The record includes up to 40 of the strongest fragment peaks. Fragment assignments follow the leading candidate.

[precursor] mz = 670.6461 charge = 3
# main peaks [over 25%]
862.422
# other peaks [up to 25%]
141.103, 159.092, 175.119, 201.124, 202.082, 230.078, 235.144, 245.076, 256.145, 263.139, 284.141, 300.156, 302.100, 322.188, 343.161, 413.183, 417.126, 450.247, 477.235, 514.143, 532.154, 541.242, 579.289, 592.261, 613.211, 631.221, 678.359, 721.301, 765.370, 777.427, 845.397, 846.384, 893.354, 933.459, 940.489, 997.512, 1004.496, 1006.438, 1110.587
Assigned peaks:
m/z 175.119: y1 +R
m/z 322.188: y2 +F
m/z 450.247: y3 +Q
m/z 579.289: y4 +E
m/z 765.370: y5 +W
m/z 862.422: y6 +P
m/z 933.459: y7 +A
m/z 1004.496: y8 +A
m/z 263.139: b2 +YV
m/z 477.235: b4 +VD
m/z 592.261: b5 +D
m/z 721.301: b6 +E
m/z 893.354: b8 +GD
m/z 1006.438: b9 +L
m/z 845.397: y6-NH3
m/z 235.144: a2
m/z 245.076: internal-DE
m/z 256.145: internal-PW-CO
m/z 284.141: internal-PW
m/z 300.156: internal-DLA
m/z 302.100: internal-DEG
m/z 413.183: internal-PWE
m/z 417.126: internal-DDEG
m/z 541.242: internal-PWEQ
m/z 159.092: immonium W
Putative peptide: YVVDDEGDLAAPWEQFR
ID confidence: 0.99
Molecular formula: C91H128N22O30
Explained intensity: 82%
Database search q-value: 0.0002
Protein: YbjN domain-containing protein (SRIMR7_20745, A0ABY3Z388)
Location: 44-60
Taxon: Streptomyces rimosus
Stretches of unproven order: Y1-V2, V3-D4, G7-D8

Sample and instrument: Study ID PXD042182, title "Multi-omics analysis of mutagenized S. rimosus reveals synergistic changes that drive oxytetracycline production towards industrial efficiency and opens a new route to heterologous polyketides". Origin (species): Streptomyces rimosus subsp. rimosus. The protein sample was treated with trypsin for digestion. Which instrument? Q Exactive HF. Fragment m/z values are singly charged equivalents where a charge could be assigned, and as recorded otherwise.